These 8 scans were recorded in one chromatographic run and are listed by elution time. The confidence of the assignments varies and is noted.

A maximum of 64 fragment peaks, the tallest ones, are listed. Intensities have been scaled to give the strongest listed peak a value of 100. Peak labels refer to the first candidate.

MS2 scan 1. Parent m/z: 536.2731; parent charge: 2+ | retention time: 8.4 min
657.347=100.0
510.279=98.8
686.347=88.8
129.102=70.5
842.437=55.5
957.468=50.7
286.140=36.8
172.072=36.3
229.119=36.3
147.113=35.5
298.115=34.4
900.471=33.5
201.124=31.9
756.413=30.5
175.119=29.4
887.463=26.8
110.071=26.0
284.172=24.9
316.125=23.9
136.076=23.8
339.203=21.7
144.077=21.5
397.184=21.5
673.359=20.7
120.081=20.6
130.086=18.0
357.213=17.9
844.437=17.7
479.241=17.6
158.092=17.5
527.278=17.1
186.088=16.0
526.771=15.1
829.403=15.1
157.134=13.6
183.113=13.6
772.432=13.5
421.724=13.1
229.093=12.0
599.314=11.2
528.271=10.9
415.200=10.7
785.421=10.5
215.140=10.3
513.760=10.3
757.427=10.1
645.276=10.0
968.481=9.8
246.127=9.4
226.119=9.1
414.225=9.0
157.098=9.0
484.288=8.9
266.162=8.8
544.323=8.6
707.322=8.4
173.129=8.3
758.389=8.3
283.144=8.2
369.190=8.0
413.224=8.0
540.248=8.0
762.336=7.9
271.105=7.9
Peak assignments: 175.119 (y1 +R); 413.224 (y3 +TH); 510.279 (y4 +P); 657.347 (y5 +F); 756.413 (y6 +V); 900.471 (y8 +GS); 172.072 (b2 +(cam)-GG); 229.093 (b3 +G); 316.125 (b4 +S); 158.092 (y1-NH3); 298.115 (b4-H2O); 397.184 (b5-H2O); 144.077 (a2); 110.071 (Imm-H); 120.081 (Imm-F)
Leading candidate: (cam)-GGGSVFPTHR
Match confidence: 65%

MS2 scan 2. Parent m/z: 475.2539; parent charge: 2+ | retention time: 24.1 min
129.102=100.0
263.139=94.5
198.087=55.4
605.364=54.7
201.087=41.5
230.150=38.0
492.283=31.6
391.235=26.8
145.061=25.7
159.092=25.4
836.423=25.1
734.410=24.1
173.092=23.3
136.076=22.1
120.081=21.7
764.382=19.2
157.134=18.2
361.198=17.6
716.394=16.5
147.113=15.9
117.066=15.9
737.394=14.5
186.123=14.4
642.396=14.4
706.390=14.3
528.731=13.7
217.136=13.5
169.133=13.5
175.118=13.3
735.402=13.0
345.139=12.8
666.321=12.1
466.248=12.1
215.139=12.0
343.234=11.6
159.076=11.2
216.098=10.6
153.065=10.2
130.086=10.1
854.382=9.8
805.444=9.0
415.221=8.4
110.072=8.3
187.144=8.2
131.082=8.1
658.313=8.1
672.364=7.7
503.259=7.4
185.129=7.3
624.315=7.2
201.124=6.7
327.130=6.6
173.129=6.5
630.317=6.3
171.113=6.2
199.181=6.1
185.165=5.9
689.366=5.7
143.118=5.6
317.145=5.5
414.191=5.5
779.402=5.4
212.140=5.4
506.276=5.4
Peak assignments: 263.139 (y2 +PF); 391.235 (y3 +K); 492.283 (y4 +T); 605.364 (y5 +L); 734.410 (y6 +E); 805.444 (y7 +A); 145.061 (b2 +GS); 216.098 (b3 +A); 345.139 (b4 +E); 716.394 (y6-H2O); 198.087 (b3-H2O); 327.130 (b4-H2O); 117.066 (a2); 317.145 (a4); 466.248 (prec-H2O 2+); 343.234 (int(LTK)); 415.221 (int(AELT)); 120.081 (Imm-F)
Leading candidate: GSAELTKPF
Match confidence: 99%

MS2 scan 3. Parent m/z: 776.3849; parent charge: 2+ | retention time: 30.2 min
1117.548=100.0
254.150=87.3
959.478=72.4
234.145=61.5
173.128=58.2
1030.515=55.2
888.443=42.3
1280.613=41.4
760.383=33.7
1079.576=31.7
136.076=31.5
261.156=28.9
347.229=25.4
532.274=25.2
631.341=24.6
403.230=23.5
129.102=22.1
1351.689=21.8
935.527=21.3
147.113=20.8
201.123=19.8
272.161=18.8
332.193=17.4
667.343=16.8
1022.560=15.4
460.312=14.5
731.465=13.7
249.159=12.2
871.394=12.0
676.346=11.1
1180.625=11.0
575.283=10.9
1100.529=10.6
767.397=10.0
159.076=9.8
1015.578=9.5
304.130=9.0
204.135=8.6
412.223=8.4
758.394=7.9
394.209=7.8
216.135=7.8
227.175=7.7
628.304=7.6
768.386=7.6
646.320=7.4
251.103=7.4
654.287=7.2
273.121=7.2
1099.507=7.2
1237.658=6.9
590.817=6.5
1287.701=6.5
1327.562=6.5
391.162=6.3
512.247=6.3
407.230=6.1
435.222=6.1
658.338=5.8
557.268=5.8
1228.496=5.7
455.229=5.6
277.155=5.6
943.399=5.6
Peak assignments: 147.113 (y1 +K); 204.135 (y2 +G); 261.156 (y3 +G); 332.193 (y4 +A); 403.230 (y5 +A); 532.274 (y6 +E); 631.341 (y7 +V); 760.383 (y8 +E); 888.443 (y9 +Q); 959.478 (y10 +A); 1030.515 (y11 +A); 1117.548 (y12 +S); 1280.613 (y13 +Y); 159.076 (b2 +GT); 272.161 (b3 +I); 435.222 (b4 +Y); 129.102 (y1-H2O); 1100.529 (y12-NH3); 254.150 (b3-H2O); 575.283 (b6-H2O); 646.320 (b7-H2O); 407.230 (a4); 249.159 (int(IY-CO)); 251.103 (int(YS)); 277.155 (int(IY)); 136.076 (Imm-Y)
Leading candidate: GTIYSAAQEVEAAGGK
Match confidence: 99%

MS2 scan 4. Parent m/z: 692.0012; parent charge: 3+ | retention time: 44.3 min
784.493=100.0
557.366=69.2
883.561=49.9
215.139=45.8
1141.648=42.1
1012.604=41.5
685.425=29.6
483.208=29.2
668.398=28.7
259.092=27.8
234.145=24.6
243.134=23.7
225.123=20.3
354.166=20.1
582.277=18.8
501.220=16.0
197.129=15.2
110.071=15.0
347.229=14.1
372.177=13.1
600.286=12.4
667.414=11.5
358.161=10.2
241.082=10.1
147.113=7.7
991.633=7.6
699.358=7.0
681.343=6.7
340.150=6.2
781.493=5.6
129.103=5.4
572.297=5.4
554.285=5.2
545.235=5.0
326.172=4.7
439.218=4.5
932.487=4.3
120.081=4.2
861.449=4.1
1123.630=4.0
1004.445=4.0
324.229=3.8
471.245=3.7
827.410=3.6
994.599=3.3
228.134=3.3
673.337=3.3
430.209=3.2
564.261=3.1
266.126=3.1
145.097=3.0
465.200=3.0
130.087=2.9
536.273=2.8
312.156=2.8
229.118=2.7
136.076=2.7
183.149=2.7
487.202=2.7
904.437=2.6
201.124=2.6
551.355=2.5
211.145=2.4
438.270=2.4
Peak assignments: 147.113 (y1 +K); 781.493 (y7); 991.633 (y9 +PL); 129.103 (y1-H2O); 130.087 (y1-NH3); 145.097 (a2); 110.071 (Imm-H)
Leading candidate: ATDETEEC(cam)M(ox)PLTIVLAHK
Match confidence: 40%
Runners-up: HQEVAEYFHAGLENMGLK selected as M+1, probability 15%
Different peptides fit this precursor.

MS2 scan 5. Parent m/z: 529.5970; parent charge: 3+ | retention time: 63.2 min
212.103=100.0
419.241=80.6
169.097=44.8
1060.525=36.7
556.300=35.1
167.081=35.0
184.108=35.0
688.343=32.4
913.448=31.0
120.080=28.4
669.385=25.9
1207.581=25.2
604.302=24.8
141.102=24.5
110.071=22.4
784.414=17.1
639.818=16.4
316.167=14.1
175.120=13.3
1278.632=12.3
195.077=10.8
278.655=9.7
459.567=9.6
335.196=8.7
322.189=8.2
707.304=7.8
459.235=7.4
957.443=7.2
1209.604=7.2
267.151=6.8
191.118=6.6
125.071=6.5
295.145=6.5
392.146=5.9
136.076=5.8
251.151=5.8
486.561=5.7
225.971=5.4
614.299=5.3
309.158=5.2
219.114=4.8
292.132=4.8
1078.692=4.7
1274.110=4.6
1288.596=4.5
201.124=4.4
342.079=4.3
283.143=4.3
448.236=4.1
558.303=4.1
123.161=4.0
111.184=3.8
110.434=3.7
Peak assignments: 175.120 (y1 +R); 322.189 (y2 +F); 419.241 (y3 +P); 556.300 (y4 +H); 278.655 (y4 2+); 669.385 (y5 +L); 335.196 (y5 2+); 784.414 (y6 +D); 913.448 (y7 +E); 1060.525 (y8 +F); 1207.581 (y9 +F); 604.302 (y9 2+); 1278.632 (y10 +A); 639.818 (y10 2+); 688.343 (y11 2+ +P); 459.235 (y11 3+); 212.103 (b2 +PN); 309.158 (b3 +P); 195.077 (b2-NH3); 292.132 (b3-NH3); 184.108 (a2); 141.102 (int(PA-CO)); 169.097 (int(PA)); 191.118 (int(AF-CO)); 219.114 (int(AF)); 251.151 (int(LH)); 267.151 (int(FF-CO)); 283.143 (int(NPA)); 295.145 (int(FF)); 316.167 (int(PAF)); 392.146 (int(FED)); 707.304 (int(PAFFED)); 110.071 (Imm-H); 120.080 (Imm-F); 459.567 (y11 3+ iso1)
Leading candidate: PNPAFFEDLHPFR
Match confidence: 99%

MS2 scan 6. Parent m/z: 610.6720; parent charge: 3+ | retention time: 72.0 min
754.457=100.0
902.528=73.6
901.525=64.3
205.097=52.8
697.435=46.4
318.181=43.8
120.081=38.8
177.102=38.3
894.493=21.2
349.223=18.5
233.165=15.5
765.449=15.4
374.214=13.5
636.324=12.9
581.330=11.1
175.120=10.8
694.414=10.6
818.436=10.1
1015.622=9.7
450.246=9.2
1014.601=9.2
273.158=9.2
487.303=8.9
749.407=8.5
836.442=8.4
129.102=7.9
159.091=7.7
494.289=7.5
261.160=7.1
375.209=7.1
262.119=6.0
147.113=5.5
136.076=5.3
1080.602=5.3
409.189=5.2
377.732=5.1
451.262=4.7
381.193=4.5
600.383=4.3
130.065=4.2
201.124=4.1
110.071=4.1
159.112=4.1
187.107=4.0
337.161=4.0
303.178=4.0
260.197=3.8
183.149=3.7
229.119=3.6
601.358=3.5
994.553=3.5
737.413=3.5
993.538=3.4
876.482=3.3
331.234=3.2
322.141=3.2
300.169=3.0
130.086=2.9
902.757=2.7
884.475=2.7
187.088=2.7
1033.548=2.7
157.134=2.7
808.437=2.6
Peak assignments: 147.113 (y1 +K); 260.197 (y2 +L); 331.234 (y3 +A); 581.330 (y5 +SY); 694.414 (y6 +L); 765.449 (y7 +A); 894.493 (y8 +E); 1080.602 (y10 +SV); 337.161 (b3 +AHQ); 450.246 (b4 +L); 636.324 (b5 +W); 749.407 (b6 +L); 375.209 (b6 2+); 836.442 (b7 +S); 129.102 (y1-H2O); 130.086 (y1-NH3); 876.482 (y8-H2O); 818.436 (b7-H2O); 322.141 (int(SYA)); 110.071 (Imm-H); 136.076 (Imm-Y); 159.091 (Imm-W)
Leading candidate: AHQLWLSVEALSYALK selected as M+1
Match confidence: 99%

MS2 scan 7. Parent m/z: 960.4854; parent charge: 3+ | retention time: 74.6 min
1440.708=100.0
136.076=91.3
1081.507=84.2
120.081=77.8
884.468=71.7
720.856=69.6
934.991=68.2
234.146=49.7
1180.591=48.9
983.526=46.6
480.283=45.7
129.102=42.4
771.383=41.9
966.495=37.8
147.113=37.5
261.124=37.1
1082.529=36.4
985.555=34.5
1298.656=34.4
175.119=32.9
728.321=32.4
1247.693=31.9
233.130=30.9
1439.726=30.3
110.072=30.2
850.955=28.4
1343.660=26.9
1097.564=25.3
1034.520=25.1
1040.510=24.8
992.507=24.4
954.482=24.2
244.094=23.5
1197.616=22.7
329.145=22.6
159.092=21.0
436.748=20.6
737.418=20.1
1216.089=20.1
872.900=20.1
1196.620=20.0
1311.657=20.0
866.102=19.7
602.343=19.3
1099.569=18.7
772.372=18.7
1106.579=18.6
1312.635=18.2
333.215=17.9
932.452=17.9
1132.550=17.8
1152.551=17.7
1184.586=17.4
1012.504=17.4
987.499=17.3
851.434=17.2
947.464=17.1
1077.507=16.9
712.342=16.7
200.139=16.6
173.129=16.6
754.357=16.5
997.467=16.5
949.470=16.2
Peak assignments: no ion series assigned
Leading candidate: none found

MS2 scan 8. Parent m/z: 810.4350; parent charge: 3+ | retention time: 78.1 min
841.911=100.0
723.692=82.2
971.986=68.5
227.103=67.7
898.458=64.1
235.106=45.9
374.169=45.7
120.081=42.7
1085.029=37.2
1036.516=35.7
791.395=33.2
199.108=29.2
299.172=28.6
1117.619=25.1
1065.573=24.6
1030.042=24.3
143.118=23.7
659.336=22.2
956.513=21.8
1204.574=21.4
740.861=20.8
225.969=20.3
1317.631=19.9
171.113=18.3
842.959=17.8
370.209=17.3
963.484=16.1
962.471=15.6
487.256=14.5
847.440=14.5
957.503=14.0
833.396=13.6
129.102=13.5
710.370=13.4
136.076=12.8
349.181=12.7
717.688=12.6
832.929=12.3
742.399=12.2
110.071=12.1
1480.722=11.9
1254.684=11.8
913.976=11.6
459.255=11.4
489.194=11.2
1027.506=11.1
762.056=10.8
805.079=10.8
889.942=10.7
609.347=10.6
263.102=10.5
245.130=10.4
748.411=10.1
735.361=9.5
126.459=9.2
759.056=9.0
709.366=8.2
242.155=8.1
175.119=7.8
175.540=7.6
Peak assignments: 1117.619 (y10); 1254.684 (y11 +H); 742.399 (y13 2+ +TQ); 956.513 (y17 2+); 1030.042 (y18 2+ +F); 1065.573 (y19 2+ +A); 171.113 (b2 +GL); 299.172 (b3 +Q); 370.209 (b4 +A); 129.102 (y1-H2O); 143.118 (a2); 110.071 (Imm-H); 120.081 (Imm-F)
Leading candidate: GLQAFLDSITQHPLLC(cam)SSLTVK selected as M+1
Match confidence: 90%

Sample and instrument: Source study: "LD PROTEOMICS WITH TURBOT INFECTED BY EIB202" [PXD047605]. Sample organism: Scophthalmus maximus. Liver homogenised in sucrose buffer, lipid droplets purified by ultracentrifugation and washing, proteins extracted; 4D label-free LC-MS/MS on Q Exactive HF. Sample conditions: material: liver lipid droplets; time: 48 hours post-injection; treatment: PBS injection (control). Protein digestion was performed with trypsin. MS/MS on Q Exactive HF, fragmentation by HCD.